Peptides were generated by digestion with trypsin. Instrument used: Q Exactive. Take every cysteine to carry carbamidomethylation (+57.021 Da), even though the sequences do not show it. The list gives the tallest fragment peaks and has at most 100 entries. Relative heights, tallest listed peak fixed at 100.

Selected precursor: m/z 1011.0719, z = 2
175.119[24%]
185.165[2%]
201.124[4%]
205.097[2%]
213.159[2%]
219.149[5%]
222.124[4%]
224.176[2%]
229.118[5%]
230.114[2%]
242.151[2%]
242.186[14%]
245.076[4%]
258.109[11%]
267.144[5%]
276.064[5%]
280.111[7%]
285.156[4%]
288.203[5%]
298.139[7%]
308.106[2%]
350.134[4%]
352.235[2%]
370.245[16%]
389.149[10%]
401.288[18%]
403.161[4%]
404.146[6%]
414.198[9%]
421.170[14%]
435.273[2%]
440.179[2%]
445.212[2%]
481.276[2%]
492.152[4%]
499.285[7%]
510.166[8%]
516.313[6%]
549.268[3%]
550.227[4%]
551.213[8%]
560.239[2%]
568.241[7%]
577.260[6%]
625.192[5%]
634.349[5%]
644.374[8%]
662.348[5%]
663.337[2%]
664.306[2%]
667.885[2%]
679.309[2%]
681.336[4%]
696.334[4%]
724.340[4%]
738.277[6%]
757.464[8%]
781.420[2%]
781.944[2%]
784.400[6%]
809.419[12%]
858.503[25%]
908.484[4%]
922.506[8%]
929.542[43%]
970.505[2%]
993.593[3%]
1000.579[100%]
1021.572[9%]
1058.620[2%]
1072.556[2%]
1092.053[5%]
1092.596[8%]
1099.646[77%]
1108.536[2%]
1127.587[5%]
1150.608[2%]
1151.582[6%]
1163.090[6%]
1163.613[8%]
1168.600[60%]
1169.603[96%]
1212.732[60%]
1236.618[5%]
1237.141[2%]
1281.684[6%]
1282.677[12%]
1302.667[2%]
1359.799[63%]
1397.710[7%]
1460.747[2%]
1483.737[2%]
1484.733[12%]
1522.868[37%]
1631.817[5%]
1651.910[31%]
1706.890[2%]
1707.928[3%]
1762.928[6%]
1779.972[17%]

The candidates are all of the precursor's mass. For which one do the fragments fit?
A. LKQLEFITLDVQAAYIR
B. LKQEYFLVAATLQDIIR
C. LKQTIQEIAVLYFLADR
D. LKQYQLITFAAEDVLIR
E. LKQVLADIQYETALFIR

B
Matched b and y ions per candidate: 6 for A, 23 for B, 6 for C, 7 for D and 7 for E.

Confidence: almost certain
Marked peaks:
y9: 1000.579
y10: 1099.646
y12: 1359.799
y11: 1212.732
y8: 929.542
y13: 1522.868
y14: 1651.910
y7: 858.503
y1: 175.119
y3: 401.288
y15: 1779.972
b3: 370.245
b2: 242.186
int. QEY: 421.170
b6: 809.419
int. QE: 258.109
b8: 1021.572
y6: 757.464
y5: 644.374
b7: 922.506
b9: 1092.596
b4: 499.285
int. QEYF: 568.241
y4: 516.313
y15-17: 1762.928
b5: 662.348
y2: 288.203
int. QEY-18: 403.161
int. KQEY: 549.268
int. LV-28: 185.165
int. EYF: 440.179
int. QE-28: 230.114
b2-18: 224.176
a6: 781.420
b3-18: 352.235
int. LQ: 242.151
b4-18: 481.276
int. LV: 213.159
Further peaks fit a co-eluting peptide: IDCFSDIPTSVYGEFLR (2+, m/z 1009.98): b2 229.118, b3 389.149, y3 435.273, b6 738.277, y6 784.400, y8 970.505, y10 1168.600, y11 1281.684, y13 1483.737